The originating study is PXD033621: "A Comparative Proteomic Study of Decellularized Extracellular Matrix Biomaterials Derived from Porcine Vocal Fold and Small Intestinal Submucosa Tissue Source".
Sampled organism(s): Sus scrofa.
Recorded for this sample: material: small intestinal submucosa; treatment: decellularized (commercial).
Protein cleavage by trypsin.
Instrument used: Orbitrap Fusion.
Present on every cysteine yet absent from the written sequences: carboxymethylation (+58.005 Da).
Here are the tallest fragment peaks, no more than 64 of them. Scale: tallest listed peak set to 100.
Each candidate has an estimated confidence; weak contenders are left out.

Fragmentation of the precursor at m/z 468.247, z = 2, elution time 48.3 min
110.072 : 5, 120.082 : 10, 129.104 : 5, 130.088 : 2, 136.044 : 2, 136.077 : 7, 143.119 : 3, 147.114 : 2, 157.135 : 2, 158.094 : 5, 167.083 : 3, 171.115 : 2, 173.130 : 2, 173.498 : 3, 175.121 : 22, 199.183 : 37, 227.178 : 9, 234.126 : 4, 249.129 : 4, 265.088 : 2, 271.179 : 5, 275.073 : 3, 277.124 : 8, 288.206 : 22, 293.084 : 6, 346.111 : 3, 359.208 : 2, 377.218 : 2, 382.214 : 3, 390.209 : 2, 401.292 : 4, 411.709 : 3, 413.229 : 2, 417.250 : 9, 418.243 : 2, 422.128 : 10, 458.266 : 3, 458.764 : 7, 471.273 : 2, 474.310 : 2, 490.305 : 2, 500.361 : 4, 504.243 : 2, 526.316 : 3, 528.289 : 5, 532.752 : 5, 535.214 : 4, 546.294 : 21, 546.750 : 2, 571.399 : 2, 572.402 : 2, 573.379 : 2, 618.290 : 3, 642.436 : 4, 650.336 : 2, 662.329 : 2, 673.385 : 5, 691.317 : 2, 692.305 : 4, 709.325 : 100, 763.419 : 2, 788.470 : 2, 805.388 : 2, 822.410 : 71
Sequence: ILM[Dioxidation]EELR 80%
Neutral mass: 934.479 Da
What each peak is: y5 = 709.325 | y6 = 822.410 | a2 = 199.183 | y1 = 175.121 | y2 = 288.206 | y4 = 546.294 | int. M[Dioxidation]EE = 422.128 | b2 = 227.178 | y3 = 417.250 | int. LM[Dioxidation] = 277.124 | int. M[Dioxidation]E = 293.084 | y1-NH3 = 158.094 | y2-NH3 = 271.179 | int. LM[Dioxidation]-CO = 249.129 | int. LM[Dioxidation]EE = 535.214 | y5-NH3 = 692.305 | int. M[Dioxidation]E-H2O = 275.073 | y6 2+ = 411.709 | int. M[Dioxidation]E-CO = 265.088 | y5-H2O = 691.317 | b3 = 390.209 | y6-NH3 = 805.388